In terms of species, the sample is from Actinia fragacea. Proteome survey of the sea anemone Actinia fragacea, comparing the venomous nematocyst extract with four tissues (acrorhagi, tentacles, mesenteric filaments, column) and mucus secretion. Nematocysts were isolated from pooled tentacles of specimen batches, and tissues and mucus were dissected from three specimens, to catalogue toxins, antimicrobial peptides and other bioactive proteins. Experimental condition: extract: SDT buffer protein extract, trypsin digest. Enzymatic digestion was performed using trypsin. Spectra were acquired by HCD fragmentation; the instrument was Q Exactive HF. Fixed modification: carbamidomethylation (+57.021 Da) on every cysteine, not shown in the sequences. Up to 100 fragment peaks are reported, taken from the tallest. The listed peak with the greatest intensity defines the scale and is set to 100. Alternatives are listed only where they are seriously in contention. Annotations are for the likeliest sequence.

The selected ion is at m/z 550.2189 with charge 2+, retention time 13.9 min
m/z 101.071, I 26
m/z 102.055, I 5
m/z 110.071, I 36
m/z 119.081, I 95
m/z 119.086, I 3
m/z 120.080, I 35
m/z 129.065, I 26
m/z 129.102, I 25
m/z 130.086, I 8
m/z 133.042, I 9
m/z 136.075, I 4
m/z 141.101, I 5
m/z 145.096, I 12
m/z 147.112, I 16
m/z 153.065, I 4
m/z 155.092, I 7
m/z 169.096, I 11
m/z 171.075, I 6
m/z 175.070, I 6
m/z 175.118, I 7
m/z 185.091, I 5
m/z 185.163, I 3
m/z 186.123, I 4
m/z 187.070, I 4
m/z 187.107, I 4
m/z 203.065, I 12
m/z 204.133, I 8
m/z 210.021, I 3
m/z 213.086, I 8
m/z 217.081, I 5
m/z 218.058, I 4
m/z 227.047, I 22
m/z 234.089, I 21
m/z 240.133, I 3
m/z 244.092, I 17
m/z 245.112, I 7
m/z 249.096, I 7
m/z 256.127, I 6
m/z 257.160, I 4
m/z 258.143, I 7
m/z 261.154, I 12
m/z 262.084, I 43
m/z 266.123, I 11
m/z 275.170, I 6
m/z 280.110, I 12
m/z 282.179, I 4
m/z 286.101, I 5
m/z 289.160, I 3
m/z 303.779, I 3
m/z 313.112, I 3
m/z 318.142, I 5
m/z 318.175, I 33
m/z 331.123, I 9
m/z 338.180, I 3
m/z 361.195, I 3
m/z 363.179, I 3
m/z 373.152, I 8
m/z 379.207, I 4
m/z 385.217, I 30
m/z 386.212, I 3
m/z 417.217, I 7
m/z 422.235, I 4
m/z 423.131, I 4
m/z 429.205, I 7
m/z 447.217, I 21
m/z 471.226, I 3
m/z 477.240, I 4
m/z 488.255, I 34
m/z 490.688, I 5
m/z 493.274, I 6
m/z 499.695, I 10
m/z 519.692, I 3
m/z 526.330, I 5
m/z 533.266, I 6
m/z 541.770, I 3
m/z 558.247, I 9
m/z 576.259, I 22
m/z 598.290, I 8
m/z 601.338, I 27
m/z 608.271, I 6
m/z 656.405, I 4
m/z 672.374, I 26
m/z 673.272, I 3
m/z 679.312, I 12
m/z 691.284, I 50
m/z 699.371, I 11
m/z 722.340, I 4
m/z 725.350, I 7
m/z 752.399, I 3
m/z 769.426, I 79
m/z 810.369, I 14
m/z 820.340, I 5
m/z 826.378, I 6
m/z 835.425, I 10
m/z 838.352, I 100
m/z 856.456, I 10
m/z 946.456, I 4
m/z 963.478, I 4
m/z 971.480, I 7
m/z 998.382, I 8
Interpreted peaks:
102.055 immonium E
120.080 immonium F
129.102 y1-H2O
130.086 y1-NH3
133.042 immonium C(cam)
147.112 y1
186.123 y2-H2O
187.107 y2-NH3
204.133 y2
234.089 a2
244.092 int. EGG
261.154 y3
262.084 b2
318.175 y4
423.131 int. CFD
429.205 y5-H2O
447.217 y5
490.688 y9-H2O 2+
499.695 y9 2+
558.247 y6-H2O
576.259 y6
673.272 y7-H2O
691.284 y7
820.340 y8-H2O
838.352 y8
998.382 y9
Top candidate: TCFDEEGGGK (prob. 99%)
Modifications: only the fixed ones
Monoisotopic mass: 1098.4288 Da
Mass error: -5.0 ppm
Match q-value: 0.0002
Cleavage: one end was not made by the enzyme
Residues the ladder does not order: none